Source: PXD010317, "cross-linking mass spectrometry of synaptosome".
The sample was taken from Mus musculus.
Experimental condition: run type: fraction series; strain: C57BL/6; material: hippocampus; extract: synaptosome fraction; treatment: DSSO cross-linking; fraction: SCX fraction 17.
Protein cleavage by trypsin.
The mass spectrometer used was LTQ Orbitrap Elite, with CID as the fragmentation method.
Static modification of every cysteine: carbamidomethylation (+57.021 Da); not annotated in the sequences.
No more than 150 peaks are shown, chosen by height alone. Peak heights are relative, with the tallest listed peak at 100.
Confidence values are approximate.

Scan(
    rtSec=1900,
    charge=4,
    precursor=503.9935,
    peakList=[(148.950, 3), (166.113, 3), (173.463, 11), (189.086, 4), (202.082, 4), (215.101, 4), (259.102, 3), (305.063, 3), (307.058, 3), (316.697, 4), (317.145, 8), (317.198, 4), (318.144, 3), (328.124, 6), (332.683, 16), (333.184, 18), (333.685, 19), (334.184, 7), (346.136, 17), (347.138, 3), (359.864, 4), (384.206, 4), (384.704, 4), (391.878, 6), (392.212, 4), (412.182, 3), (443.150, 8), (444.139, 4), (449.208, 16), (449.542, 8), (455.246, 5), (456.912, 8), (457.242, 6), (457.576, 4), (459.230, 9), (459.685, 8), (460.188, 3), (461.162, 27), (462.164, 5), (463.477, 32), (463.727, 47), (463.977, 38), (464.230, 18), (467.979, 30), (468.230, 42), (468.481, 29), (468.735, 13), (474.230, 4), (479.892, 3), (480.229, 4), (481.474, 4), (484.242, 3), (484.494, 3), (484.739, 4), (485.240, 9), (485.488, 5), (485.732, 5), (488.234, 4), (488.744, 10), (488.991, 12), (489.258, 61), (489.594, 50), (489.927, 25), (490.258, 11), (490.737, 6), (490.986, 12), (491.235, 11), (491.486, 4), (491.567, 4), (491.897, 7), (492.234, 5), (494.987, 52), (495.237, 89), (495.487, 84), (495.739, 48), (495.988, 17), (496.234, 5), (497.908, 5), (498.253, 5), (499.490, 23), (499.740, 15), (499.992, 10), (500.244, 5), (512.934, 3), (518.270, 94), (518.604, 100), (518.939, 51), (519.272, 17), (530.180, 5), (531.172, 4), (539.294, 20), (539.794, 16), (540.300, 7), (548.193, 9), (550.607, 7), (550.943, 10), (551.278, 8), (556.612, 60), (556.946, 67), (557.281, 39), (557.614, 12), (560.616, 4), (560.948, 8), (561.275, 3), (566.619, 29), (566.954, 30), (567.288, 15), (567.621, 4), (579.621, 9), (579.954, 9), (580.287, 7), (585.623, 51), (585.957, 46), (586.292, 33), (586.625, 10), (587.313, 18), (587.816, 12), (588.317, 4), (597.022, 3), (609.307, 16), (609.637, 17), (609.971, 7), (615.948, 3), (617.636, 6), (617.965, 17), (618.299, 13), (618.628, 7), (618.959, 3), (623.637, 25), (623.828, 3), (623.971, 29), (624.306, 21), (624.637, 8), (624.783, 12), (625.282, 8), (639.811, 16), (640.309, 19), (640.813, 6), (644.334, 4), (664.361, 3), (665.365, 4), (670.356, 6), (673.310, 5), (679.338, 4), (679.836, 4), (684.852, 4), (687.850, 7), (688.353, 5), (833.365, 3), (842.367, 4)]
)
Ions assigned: 518.604 is y15+++ 13C; 518.270 is y15+++; 556.946 is y16+++ 13C; 489.258 is y14+++; 556.612 is y16+++; 518.939 is y15+++ 13C2; 585.623 is y17+++; 489.594 is y14+++ 13C; 585.957 is y17+++ 13C; 468.230 is y18++++ 13C; 557.281 is internal-PPGHPA; 586.292 is y17+++ 13C2; 467.979 is y18++++; 468.481 is y18++++ 13C2; 623.971 is y18+++ 13C; 461.162 is b5+; 489.927 is y14+++ 13C2; 623.637 is y18+++; 499.490 is prec-H2O++++; 624.306 is y18+++ 13C2; 539.294 is y10++; 346.136 is b4+; 519.272 is y15+++ 13C3; 539.794 is y10++ 13C; 499.740 is prec-NH3++++; 567.288 is internal-PSPER; 468.735 is y18++++ 13C3; 490.258 is y14+++ 13C3; 586.625 is y17+++ 13C3; 499.992 is prec-NH3++++ 13C; 548.193 is b6+; 443.150 is b5-H2O+; 459.685 is b10-H2O++; 624.637 is y18+++ 13C3; 456.912 is y13+++; 540.300 is y10++ 13C2; 328.124 is b4-H2O+; 530.180 is b6-H2O+; 462.164 is b5+ 13C; 500.244 is prec-NH3++++ 13C2; 455.246 is y8++; 359.864 is y10+++; 444.139 is b5-NH3+; 684.852 is y13++; 531.172 is b6-NH3+; 833.365 is b18-NH3++; 460.188 is b10-H2O++ 13C; 166.113 is y2++; 347.138 is b4+ 13C; 259.102 is b3+
ID: GSNSDSPPGHPAPAPSPERR
How sure: 0.90
Modified residues: none
Chemical formula: C83H129N29O30
Monoisotopic mass: 2011.9460 Da
Precursor error: -0.6 ppm
Explained intensity: 51%
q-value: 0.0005
Source protein: Ankyrin repeat domain-containing protein 63 (Ankrd63, A2ARS0)
Residues: 188-207
Organism: Mus musculus
Neutral mass: 2011.945 Da
Residues the ladder does not order: G1-S2, P8-H10, P11-A12, P13-E18